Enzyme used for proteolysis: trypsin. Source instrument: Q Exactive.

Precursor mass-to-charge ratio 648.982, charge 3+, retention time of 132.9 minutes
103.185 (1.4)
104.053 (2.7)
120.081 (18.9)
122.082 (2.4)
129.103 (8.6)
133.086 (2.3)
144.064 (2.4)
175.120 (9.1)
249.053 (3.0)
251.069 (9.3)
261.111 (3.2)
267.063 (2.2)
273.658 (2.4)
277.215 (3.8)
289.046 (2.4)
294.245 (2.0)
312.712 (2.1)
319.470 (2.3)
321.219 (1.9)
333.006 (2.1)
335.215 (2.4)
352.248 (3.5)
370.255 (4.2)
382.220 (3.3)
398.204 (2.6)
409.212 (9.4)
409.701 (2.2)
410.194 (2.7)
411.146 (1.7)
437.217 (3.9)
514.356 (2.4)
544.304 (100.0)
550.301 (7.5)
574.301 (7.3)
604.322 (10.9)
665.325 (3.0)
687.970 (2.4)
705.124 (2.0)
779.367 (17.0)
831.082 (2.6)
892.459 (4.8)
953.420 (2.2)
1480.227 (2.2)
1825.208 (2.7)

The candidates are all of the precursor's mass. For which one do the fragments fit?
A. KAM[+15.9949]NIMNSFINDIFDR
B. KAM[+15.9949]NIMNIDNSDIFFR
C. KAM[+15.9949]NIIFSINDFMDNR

A = KAM[+15.9949]NIMNSFINDIFDR. b and y ions that find a matching peak: 8 for A, 3 for B and 2 for C.

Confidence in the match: strong
Interpreted peaks: 175.120 (y_1+), 437.217 (y_3+), 550.301 (y_4+), 665.325 (y_5+), 779.367 (y_6+), 892.459 (y_7+), 574.301 (b_5+), 410.194 (b_7++), 104.053 (imm. M), 120.081 (imm. F)